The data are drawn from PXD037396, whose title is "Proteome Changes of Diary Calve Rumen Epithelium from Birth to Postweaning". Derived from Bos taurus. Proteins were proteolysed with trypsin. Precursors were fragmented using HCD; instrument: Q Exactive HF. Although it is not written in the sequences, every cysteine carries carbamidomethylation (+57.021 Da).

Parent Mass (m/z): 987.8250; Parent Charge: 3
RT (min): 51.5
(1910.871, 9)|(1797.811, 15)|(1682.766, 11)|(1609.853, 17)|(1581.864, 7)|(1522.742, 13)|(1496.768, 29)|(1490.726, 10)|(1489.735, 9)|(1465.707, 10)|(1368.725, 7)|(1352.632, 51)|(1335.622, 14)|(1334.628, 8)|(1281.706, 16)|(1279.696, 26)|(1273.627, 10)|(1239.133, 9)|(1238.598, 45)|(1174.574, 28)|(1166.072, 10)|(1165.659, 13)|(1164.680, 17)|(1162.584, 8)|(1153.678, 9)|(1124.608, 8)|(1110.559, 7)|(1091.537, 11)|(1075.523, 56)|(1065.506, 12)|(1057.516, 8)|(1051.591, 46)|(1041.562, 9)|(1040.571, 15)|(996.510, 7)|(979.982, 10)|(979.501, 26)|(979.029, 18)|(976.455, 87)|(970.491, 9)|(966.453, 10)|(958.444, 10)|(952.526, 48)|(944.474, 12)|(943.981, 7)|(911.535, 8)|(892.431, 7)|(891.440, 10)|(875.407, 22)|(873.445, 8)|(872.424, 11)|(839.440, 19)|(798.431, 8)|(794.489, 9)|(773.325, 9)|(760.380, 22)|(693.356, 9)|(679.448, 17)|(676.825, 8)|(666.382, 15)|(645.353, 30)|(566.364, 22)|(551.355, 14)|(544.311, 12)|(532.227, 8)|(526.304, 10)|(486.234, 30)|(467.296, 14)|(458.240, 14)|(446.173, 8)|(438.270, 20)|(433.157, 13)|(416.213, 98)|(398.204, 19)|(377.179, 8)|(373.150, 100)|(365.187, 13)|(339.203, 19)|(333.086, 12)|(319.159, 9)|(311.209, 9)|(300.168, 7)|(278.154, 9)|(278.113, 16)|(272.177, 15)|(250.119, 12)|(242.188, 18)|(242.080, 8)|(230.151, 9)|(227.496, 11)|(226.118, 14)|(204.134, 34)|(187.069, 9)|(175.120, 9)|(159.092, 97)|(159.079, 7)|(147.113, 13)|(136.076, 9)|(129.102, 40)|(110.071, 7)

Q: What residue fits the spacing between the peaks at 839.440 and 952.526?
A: Gap of 113.086 observed, consistent with residue mass 113.084 for leucine or isoleucine (L/I).

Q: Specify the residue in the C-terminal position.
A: Lysine (K)

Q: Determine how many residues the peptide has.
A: Length: 27 residues.

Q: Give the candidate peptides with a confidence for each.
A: GEWIKPGAIVIDCGINYVTDDTKPN[Deamidated]GK
P(correct): 98%

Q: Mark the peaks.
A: 129.102: y1-H2O, 136.076: imm Y, 147.113: y1, 159.079: a2, 159.092: imm W, 187.069: b2, 204.134: y2, 226.118: internal PGA, 230.151: internal TK, 242.188: internal IK, 250.119: internal NY-CO, 272.177: internal WI-CO, 278.113: internal NY, 300.168: internal WI, 319.159: y3, 333.086: internal DCG, 339.203: internal PGAI, 373.150: b3, 377.179: internal NYV, 398.204: y4-H2O, 416.213: y4, 433.157: internal TDDT, 438.270: internal PGAIV, 446.173: internal IDCG, 458.240: a4, 486.234: b4, 526.304: b10++, 544.311: y5, 551.355: internal PGAIVI, 645.353: y6, 676.825: y12++, 760.380: y7, 839.440: b8, 875.407: y8, 943.981: b17++, 952.526: b9, 958.444: y9-H2O, 976.455: y9, 1051.591: b10, 1057.516: y10-H2O, 1075.523: y10, 1164.680: b11, 1166.072: y22-NH3++, 1174.574: y22++, 1238.598: y11, 1273.627: b23++, 1279.696: b12, 1334.628: y12-H2O, 1335.622: y12-NH3, 1352.632: y12, 1465.707: y13, 1496.768: b14, 1522.742: y14, 1609.853: b15, 1682.766: y15, 1797.811: y16, 1910.871: y17

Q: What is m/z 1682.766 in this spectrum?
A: m/z 1682.766 represents y15, namely the last 15 residues (CGINYVTDDTKPNGK), charge 1+.

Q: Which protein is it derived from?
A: C-1-tetrahydrofolate synthase, cytoplasmic (MTHFD1, A4FUD0), residues 224 to 250.